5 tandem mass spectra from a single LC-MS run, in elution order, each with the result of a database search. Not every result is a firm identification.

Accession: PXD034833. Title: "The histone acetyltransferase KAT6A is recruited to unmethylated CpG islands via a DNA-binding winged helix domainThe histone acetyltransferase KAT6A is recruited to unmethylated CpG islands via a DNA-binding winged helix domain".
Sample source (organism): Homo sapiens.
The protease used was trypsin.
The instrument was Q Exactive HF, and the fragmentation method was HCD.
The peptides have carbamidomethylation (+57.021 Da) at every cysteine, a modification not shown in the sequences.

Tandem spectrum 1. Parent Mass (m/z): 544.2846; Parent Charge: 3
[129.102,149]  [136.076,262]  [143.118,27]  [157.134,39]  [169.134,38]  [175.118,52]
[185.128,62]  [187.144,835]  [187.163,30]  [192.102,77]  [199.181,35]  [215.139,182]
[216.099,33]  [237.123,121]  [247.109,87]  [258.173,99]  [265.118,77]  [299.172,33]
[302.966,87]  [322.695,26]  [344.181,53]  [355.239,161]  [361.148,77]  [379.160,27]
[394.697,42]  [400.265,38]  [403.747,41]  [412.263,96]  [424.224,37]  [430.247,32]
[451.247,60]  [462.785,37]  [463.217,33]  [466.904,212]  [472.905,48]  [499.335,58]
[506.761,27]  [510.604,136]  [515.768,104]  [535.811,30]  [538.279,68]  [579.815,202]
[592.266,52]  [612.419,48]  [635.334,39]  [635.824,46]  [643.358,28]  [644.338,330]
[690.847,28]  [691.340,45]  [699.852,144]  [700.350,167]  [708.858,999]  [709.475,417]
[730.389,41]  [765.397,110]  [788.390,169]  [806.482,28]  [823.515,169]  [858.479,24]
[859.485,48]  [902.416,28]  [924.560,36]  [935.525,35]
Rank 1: TLEEKEQEEARLR (99%)
Backbone bonds with an ion: 9 of 12; Protein: Probable ATP-dependent RNA helicase DDX23 (DDX23, Q9BUQ8); Measured neutral mass: 1629.832 Da
Labelled peaks: 175.118 y1, 187.144 a2, 215.139 b2, 258.173 y4++, 322.695 y5++, 344.181 b3, 451.247 y7++, 472.905 y11+++, 506.761 y8-H2O++, 510.604 y12+++, 515.768 y8++, 538.279 prec-H2O+++, 579.815 y9++, 635.334 y10-H2O++, 635.824 y10-NH3++, 644.338 y10++, 699.852 y11-H2O++, 700.350 y11-NH3++, 708.858 y11++, 765.397 y12++

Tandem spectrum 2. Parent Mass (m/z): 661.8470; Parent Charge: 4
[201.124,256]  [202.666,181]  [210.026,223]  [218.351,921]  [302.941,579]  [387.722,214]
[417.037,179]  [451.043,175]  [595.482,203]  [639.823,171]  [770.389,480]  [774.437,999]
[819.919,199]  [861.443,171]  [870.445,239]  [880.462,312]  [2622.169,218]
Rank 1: SLAADTKKQNADPQAVTMPATETKK (60%)
Measured neutral mass: 2643.359 Da
Labelled peaks: 201.124 b2, 387.722 y7++, 770.389 b15++, 774.437 y7, 819.919 b16++, 861.443 b17-H2O++, 870.445 b17++

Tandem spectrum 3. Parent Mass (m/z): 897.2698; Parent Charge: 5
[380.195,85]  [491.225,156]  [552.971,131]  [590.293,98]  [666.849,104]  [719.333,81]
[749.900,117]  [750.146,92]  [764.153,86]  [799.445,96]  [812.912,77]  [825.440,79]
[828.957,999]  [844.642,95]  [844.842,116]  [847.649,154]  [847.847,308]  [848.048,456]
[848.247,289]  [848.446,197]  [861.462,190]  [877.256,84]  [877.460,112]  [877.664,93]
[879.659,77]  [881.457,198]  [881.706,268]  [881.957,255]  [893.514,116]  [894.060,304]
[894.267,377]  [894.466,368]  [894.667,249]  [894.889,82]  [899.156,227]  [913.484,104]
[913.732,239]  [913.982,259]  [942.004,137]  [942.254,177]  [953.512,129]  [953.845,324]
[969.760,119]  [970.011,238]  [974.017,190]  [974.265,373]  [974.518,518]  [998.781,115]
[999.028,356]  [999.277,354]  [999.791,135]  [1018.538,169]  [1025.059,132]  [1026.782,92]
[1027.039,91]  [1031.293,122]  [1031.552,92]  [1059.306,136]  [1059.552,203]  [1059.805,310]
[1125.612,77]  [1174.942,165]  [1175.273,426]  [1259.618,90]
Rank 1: TFNQVEIKPEMIGHYLGEFSITYKPVKHGRPGIGATHSSR (90%)
Backbone bonds with an ion: 12 of 39; Protein: Small ribosomal subunit protein uS19 (RPS15, P62841); Measured neutral mass: 4481.313 Da
Labelled peaks: 491.225 b4, 552.971 y16+++, 590.293 b5, 666.849 y13++, 719.333 b6, 799.445 y22+++, 812.912 b14++, 828.957 y16++, 847.649 y38^5, 847.847 y38^5 isotope, 848.048 y38^5 2nd isotope, 848.247 y38^5 3rd isotope, 861.462 y24+++, 899.156 y25+++, 953.512 y26+++, 953.845 y26+++ isotope, 1025.059 y19++, 1174.942 y32+++, 1175.273 y32+++ isotope, 1259.618 b22-NH3++

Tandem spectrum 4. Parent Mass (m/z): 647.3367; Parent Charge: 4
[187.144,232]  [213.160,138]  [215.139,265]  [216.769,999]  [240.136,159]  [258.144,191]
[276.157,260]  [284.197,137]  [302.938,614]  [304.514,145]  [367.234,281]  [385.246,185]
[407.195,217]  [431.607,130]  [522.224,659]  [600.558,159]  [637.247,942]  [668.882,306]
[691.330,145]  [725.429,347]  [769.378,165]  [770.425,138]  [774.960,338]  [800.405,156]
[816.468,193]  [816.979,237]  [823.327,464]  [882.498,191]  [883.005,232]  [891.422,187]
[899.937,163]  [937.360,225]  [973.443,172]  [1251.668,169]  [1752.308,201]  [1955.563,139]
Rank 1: GILTLK[Methyl]YPIEHGIVTNWDDMEK (95%)
Backbone bonds with an ion: 11 of 21; Measured neutral mass: 2585.318 Da
Labelled peaks: 187.144 int. LT-CO, 213.160 int. IV, 215.139 int. LT, 258.144 y2-H2O, 276.157 y2, 284.197 b3, 367.234 b4-H2O, 385.246 b4, 407.195 y3, 522.224 y4, 637.247 y5, 668.882 b12++, 725.429 b13++, 774.960 b14++, 816.468 b15-H2O++, 816.979 b15-NH3++, 823.327 y6, 882.498 b16++, 883.005 b16++ isotope, 937.360 y7

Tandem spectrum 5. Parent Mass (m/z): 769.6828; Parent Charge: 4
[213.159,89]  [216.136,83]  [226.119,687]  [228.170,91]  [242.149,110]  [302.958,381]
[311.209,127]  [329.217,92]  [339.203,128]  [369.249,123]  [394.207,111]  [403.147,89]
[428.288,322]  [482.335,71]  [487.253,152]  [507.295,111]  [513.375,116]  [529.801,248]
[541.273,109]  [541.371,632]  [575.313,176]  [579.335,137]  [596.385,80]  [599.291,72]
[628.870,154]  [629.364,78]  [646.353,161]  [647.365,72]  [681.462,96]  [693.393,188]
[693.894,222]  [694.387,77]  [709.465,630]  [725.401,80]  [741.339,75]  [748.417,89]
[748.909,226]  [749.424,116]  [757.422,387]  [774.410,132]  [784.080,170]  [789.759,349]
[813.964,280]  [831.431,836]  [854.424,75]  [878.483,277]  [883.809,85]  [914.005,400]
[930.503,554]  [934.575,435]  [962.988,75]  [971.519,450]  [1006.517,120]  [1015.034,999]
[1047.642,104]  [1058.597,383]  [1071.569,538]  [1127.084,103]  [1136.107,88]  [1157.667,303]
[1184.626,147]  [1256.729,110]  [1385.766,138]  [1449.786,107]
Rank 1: SKLVLPAPQISDAELQEVVKVGQASEIAR (99%)
Backbone bonds with an ion: 21 of 28; Protein: Cell division cycle 5-like protein (CDC5L, Q99459); Measured neutral mass: 3074.702 Da
Labelled peaks: 213.159 int. LV, 216.136 b2, 226.119 int. PQ, 228.170 int. VK, 242.149 int. QI, 311.209 b3-H2O, 329.217 b3, 339.203 int. PQI, 394.207 int. PAPQ, 403.147 int. SDAE, 428.288 b4, 507.295 int. PAPQI, 513.375 a5, 529.801 y10++, 541.371 b5, 575.313 y5, 579.335 y11++, 628.870 y12++, 646.353 y6, 681.462 a7, 693.393 y13++, 693.894 y13++ isotope, 709.465 b7, 725.401 b14++, 748.417 y14-H2O++, 748.909 y14-NH3++, 757.422 y14++, 774.410 y7, 789.759 y22+++, 813.964 y15++, 831.431 y8, 878.483 y16++, 914.005 y17++, 930.503 y9, 934.575 b9, 971.519 y18++, 1006.517 y19-NH3++, 1015.034 y19++, 1058.597 y10, 1071.569 y20++, 1127.084 y21-NH3++, 1157.667 y11, 1256.729 y12, 1385.766 y13, 1449.786 b14